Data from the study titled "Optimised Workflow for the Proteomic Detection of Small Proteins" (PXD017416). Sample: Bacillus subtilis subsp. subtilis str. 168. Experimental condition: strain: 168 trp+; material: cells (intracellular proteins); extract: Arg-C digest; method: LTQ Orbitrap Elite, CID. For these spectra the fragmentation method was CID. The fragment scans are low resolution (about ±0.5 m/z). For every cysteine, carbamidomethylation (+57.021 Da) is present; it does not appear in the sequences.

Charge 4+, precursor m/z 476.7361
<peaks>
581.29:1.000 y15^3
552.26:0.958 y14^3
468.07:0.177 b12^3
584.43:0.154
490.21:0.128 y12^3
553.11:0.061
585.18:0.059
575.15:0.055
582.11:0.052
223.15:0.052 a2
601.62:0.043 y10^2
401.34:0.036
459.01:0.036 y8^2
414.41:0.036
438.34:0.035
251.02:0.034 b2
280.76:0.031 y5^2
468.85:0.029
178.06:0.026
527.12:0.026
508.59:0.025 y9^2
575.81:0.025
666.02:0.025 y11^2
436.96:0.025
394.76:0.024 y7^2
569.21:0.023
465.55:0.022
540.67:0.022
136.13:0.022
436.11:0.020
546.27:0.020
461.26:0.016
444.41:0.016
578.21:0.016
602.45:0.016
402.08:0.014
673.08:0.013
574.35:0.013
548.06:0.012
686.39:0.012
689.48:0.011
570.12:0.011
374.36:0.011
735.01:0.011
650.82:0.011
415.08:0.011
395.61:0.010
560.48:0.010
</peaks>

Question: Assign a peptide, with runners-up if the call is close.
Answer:
- YSGEHEWVKVEGEKAR	almost certain, 99%

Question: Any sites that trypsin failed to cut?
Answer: 2: after K9 and K14.